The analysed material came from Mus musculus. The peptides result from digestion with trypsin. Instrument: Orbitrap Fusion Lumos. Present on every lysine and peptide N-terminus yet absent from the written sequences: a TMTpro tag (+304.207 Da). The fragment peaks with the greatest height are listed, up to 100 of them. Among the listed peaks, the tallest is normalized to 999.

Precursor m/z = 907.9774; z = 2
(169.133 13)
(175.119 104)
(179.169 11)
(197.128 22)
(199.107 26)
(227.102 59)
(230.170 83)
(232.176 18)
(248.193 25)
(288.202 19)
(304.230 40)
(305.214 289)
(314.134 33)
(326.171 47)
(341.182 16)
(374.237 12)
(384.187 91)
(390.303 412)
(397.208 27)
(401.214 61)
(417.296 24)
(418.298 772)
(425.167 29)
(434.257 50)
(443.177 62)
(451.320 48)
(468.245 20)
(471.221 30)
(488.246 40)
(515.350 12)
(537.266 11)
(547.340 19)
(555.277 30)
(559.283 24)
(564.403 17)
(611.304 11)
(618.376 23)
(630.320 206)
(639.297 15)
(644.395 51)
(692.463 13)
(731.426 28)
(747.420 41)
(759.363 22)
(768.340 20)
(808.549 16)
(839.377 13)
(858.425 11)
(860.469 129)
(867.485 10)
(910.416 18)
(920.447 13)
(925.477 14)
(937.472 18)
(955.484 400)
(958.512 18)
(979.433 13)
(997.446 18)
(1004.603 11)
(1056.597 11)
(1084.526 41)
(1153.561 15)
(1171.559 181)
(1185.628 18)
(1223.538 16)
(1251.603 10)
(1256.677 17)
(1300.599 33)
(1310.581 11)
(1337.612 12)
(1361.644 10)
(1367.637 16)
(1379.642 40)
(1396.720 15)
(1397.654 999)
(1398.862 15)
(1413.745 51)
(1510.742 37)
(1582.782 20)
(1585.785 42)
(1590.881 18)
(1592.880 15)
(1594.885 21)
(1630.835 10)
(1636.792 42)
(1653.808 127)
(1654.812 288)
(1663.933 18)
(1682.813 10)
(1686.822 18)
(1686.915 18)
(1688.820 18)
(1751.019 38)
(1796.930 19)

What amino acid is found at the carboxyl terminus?
It is arginine (R).

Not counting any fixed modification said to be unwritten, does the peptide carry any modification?
No, there is none to report.

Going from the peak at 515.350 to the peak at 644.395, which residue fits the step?
Here the gap is 129.045, a match for glutamate (E) with its residue mass of 129.043.

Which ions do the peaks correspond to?
ion	m/z
internal-PV-CO	169.133
y1	175.119
internal-PV	197.128
internal-PE-CO	199.107
internal-PE	227.102
intact tag	305.214
internal-PES	314.134
internal-EPV	326.171
y3-NH3	384.187
a1	390.303
internal-PVEA	397.208
y3	401.214
b1	418.298
internal-PESE	443.177
internal-PVEAA	468.245
y4-NH3	471.221
y4	488.246
b2	515.350
internal-PVEAAS	555.277
y5	559.283
y6	630.320
internal-PESEPV	639.297
b3	644.395
b4	731.426
y7	759.363
y8	858.425
b5	860.469
y9-H2O	937.472
y9	955.484
b7	1056.597
y10	1084.526
y11	1171.559
b8	1185.628
b9	1256.677
y12	1300.599
y13-H2O	1379.642
b11-H2O	1396.720
y13	1397.654

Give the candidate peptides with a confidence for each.
LPESEPVEAASPER, probability 99%

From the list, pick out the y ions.
y1, y3, y4, y5, y6, y7, y8, y9, y10, y11, y12 and y13.

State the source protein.
Threonylcarbamoyl-AMP synthase (Yrdc, Q3U5F4), residues 51 to 64.